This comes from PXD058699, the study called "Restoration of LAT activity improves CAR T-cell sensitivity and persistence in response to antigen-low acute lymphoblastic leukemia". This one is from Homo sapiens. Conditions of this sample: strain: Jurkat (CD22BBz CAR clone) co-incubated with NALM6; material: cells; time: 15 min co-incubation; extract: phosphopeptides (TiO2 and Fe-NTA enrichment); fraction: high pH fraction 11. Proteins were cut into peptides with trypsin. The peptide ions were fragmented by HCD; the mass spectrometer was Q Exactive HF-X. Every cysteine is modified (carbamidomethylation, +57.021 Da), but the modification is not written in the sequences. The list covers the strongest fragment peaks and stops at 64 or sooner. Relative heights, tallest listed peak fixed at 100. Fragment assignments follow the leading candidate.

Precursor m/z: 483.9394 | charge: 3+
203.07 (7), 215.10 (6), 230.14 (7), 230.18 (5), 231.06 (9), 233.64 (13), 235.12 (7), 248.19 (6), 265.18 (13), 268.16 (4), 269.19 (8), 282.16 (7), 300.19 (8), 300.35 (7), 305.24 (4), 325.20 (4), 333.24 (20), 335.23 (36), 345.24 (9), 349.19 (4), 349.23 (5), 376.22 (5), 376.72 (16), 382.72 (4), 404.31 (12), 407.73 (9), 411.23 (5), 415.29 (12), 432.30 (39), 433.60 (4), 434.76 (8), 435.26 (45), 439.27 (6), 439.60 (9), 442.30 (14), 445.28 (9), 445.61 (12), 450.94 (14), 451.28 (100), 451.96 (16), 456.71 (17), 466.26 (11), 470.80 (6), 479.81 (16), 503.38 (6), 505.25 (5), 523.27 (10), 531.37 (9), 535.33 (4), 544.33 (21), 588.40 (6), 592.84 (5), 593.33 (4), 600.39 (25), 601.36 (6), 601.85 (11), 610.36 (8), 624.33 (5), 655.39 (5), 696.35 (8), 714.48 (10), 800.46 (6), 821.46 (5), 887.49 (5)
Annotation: 230.18 is int PK[Label:2H(4)], 265.18 is y2, 305.24 is a3, 333.24 is b3, 349.23 is b7-H3PO4 2+, 376.22 is y3-H2O, 376.72 is y6 2+, 404.31 is a4, 411.23 is y7-H3PO4 2+, 415.29 is b8-H3PO4 2+, 432.30 is b4, 451.28 is parent-H3PO4 3+, 479.81 is b9-H3PO4 2+, 503.38 is a5, 523.27 is y4, 531.37 is b5, 544.33 is b10-H3PO4 2+, 600.39 is b6-H3PO4, 601.36 is b11-H3PO4 2+, 655.39 is y5, 821.46 is y7-H3PO4
Sequence: R[Label:13C(6)]AVVVS[Phospho]PK[Label:2H(4)]EENK[Label:2H(4)] [secure, 99%]
Elemental formula: C52[13C]6H95[2H]8N18O22P
Calculated mass: 1448.7935 Da
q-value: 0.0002
Source protein: Cyclin-K (CCNK, O75909)
Organism: Homo sapiens
Order not shown by the fragments: R1-V3, N11-K12